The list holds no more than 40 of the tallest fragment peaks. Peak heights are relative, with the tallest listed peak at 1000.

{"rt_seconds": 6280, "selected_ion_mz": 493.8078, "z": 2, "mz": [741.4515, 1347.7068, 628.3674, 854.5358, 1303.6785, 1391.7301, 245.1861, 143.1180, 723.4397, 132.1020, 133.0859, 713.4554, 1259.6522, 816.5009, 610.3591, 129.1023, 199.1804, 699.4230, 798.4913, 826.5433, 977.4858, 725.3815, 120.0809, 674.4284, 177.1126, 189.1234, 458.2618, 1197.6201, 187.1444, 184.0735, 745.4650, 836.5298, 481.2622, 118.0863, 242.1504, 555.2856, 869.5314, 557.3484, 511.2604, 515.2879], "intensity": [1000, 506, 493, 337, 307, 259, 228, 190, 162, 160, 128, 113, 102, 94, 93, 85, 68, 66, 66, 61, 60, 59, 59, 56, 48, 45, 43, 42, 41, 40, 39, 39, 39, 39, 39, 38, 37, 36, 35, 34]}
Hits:
* GLAALKMLAV: strong
Molecular formula: C45H83N11O11S; Calculated mass: 985.5994 Da; Share of listed intensity explained: 11%; Bond coverage: 5 of 9; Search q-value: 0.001; Protein match: Cullin-9 (CUL9, Q8IWT3); Protein positions: 794-803; Precursor neutral mass: 985.601 Da
Marked peaks:
118.09,y1+
143.12,a2+
189.12,y2+
242.15,b3+
674.43,y6+
745.47,y7+
798.49,b8+
816.50,y8+
869.53,b9+

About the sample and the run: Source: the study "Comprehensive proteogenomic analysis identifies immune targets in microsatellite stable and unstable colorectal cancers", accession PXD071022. This one is from Homo sapiens. Conditions of this sample: material: primary tumor tissue (colon); clinical group: colorectal adenocarcinoma; extract: HLA class I peptides (W6/32 immunoprecipitation). Was there a digestion step? No, the peptides were measured without protease treatment. Instrument used: Orbitrap Ascend.